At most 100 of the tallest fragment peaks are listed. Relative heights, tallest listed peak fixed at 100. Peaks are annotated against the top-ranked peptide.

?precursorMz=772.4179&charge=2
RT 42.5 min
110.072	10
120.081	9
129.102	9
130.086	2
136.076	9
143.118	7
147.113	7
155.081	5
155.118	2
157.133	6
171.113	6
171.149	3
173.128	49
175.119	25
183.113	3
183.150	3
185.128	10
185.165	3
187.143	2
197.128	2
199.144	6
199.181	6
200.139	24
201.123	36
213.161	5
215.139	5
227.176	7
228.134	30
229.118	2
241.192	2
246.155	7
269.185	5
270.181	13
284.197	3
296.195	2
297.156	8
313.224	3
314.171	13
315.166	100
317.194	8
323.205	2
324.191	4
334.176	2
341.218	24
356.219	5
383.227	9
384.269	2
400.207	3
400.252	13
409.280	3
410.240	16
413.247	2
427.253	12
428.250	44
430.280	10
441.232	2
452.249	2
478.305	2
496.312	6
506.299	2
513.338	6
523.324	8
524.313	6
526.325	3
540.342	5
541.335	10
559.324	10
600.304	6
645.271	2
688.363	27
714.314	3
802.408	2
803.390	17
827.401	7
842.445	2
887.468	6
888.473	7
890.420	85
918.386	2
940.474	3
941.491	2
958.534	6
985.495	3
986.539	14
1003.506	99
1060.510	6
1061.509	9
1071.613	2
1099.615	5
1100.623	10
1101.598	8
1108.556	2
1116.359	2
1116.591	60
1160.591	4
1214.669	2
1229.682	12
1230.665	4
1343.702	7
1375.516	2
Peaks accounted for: y1 +R (175.119); y2 +A (246.155); y3 +A (317.194); y4 +L (430.280); y5 +E (559.324); y6 +E (688.363); y7 +D (803.390); y8 +S (890.420); y9 +I (1003.506); y10 +L (1116.591); y11 +L (1229.682); b2 +SI (201.123); b3 +N (315.166); b4 +L (428.250); b5 +L (541.335); y4-NH3 (413.247); y9-H2O (985.495); b2-H2O (183.113); b3-H2O (297.156); b4-H2O (410.240); b5-H2O (523.324); b5-NH3 (524.313); a2 (173.128); a4 (400.252); a5 (513.338); int. LA-CO (157.133); int. LA (185.128); int. LL-CO (199.181); int. IN-CO (200.139); int. LL (227.176); int. IN (228.134); int. ELA (314.171); int. INL (341.218)
Suggested sequence: SINLLISDEELAAR
Probability: 99%
Mods: none
Formula: C66H114N18O24
Mass error: -2.6 ppm
Share of listed intensity explained: 71%
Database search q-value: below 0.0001
Precursor neutral mass: 1542.821 Da
Order not fixed by the main ion series: S1-I2

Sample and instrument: Digestion: trypsin. The measurements were made on Q Exactive.